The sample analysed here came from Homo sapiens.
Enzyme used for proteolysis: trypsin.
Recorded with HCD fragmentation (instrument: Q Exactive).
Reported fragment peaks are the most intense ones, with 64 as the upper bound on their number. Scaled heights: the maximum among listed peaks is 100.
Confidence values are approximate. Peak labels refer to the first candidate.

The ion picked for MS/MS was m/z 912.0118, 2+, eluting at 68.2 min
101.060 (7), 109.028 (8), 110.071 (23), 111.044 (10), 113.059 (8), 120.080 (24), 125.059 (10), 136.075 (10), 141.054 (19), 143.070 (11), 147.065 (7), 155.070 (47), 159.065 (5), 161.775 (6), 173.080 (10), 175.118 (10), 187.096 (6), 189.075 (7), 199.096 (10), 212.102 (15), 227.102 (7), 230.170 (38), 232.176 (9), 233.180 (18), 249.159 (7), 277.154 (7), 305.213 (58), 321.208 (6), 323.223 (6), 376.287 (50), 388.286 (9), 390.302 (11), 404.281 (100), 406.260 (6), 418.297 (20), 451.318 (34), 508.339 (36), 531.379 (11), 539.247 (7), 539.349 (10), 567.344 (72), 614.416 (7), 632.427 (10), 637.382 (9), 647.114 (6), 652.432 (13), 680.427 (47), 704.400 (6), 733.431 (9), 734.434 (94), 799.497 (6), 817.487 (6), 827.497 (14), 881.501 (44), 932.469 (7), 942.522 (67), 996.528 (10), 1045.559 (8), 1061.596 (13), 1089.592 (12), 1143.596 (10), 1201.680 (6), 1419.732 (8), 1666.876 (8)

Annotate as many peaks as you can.
451.318 y1 +K[+304.2071]; 508.339 y2 +G; 637.382 y3 +E; 734.434 y4 +P; 881.501 y5 +F; 996.528 y6 +D; 1143.596 y7 +F; 1419.732 y9 +YL; 404.281 b1 +[+304.2071]-V; 567.344 b2 +Y; 680.427 b3 +L; 827.497 b4 +F; 942.522 b5 +D; 1089.592 b6 +F; 376.287 a1; 539.349 a2; 652.432 a3; 799.497 a4; 1061.596 a6; 227.102 int. PE; 249.159 int. YL-CO; 277.154 int. YL; 539.247 int. YLFD; 120.080 Imm-F; 136.075 Imm-Y; 305.213 cleaved tag

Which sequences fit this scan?
[+304.2071]-VYLFDFPEGK[+304.2071]
Match confidence: 0.99

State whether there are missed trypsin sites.
None present.

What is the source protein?
Semaphorin-7A (SEMA7A, O75326), residues 95 to 104.

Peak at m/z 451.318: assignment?
m/z 451.318 represents y1, namely the last residue (K), charge 1+.

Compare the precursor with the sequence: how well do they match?
The computed m/z is 912.0154; the error is therefore -3.9 ppm.